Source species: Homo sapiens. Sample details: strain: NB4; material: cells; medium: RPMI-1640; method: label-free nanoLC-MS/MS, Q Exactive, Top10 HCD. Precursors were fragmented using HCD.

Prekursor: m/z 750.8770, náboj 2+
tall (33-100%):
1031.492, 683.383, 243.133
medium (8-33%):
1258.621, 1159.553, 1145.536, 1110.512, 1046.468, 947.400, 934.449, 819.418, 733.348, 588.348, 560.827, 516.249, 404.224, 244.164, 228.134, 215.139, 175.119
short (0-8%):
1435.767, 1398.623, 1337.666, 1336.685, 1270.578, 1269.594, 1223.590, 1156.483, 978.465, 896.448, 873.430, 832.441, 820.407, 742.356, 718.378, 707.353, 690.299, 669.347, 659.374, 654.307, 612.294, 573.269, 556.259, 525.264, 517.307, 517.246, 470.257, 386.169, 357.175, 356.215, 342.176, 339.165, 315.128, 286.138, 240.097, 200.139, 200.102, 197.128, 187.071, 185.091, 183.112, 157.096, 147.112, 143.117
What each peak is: 175.119 = y(1) +R | 404.224 = y(3) +TQ | 517.307 = y(4) +I | 588.348 = y(5) +A | 659.374 = y(6) +A | 819.418 = y(7) +C[+57.0215] | 934.449 = y(8) +D | 1031.492 = y(9) +P | 516.249 = y(9)^2 | 1145.536 = y(10) +N | 573.269 = y(10)^2 | 1258.621 = y(11) +I | 243.133 = b(2) +IE | 356.215 = b(3) +I | 470.257 = b(4) +N | 215.139 = a(2) | 742.356 = precursor-NH3^2 | 200.139 = internal IN-CO | 228.134 = internal IN | 339.165 = internal EIN-H2O | 357.175 = internal EIN
Best match: IEINPDC[+57.0215]AAITQR (near certain)
Modified residues: carbamidomethylation on C7 | Formula: C62H105N19O22S | Calculated mass: 1499.7402 Da | Intensity explained: 58% | Cleavages seen: 10 of 12 | From protein: Catechol O-methyltransferase (COMT, P21964) | Location: 139-151 | Organism: Homo sapiens | Precursor neutral mass: 1499.739 Da